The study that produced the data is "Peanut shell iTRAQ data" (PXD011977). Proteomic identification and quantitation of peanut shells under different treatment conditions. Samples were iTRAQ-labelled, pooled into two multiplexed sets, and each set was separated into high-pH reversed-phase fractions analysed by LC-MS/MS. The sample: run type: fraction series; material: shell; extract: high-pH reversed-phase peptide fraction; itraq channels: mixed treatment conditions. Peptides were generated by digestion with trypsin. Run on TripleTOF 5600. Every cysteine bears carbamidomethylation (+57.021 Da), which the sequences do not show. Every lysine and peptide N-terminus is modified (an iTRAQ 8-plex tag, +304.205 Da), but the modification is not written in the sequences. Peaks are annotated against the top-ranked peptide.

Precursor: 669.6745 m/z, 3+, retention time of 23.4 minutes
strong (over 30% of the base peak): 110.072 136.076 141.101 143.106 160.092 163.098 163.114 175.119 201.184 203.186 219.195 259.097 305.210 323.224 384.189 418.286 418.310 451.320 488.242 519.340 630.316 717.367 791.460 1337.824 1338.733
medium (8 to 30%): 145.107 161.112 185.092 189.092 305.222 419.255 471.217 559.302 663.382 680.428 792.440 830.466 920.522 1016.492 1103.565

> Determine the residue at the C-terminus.
The residue is arginine (R).

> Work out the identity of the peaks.
y1 = 175.119, y4 = 488.242, y5 = 559.302, y6 = 630.316, y7 = 717.367, y8 = 830.466, y10 = 1016.492, y11 = 1103.565, b1 = 418.286, b2 = 519.340, b4 = 663.382, b5 = 791.460, y3-NH3 = 384.189, y4-NH3 = 471.217, intact tag = 305.210

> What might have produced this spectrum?
LTSGQLSGELSAASPER
Match confidence: high, 99%

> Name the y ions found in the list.
y1, y4, y5, y6, y7, y8, y10 and y11.

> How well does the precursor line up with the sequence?
Theoretical m/z = 669.6935, thus error = -28.4 ppm.

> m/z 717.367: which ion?
The signal at m/z 717.367 corresponds to y7, namely the last 7 residues (SAASPER), charge 1+.

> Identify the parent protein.
Cellulose synthase (Ahy_B08g091110, A0A444Y1G7), residues 142 to 158 (other genes whose proteins hold it: 1).